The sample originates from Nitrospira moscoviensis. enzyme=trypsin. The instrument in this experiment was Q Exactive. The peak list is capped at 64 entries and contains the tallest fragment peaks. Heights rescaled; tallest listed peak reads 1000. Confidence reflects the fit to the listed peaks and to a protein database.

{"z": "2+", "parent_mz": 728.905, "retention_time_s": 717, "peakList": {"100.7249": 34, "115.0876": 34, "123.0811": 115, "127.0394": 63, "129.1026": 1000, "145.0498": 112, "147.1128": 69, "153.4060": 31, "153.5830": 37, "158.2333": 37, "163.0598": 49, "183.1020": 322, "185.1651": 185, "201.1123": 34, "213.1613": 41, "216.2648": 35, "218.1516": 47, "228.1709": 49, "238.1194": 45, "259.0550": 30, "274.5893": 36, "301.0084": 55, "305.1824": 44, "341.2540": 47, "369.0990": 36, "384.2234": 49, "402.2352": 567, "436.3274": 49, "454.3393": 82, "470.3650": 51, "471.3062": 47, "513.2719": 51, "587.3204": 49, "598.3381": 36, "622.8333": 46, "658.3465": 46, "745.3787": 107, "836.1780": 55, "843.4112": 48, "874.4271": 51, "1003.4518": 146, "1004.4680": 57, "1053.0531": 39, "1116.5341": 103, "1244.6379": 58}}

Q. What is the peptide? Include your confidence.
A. LVKLEESAGQPSAK, 99%

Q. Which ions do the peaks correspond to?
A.
| m/z | ion |
|---|---|
| 129.1026 | y1-H2O |
| 402.2352 | y4 |
| 185.1651 | a2 |
| 1003.4518 | y10 |
| 745.3787 | y8 |
| 1116.5341 | y11 |
| 454.3393 | b4 |
| 147.1128 | y1 |
| 1244.6379 | y12 |
| 513.2719 | y5-NH3 |
| 874.4271 | y9 |
| 228.1709 | internal VK |
| 587.3204 | y6 |
| 384.2234 | y4-H2O |
| 436.3274 | b4-H2O |
| 341.2540 | b3 |
| 218.1516 | y2 |
| 658.3465 | y7 |
| 622.8333 | y12 2+ |
| 305.1824 | y3 |
| 213.1613 | b2 |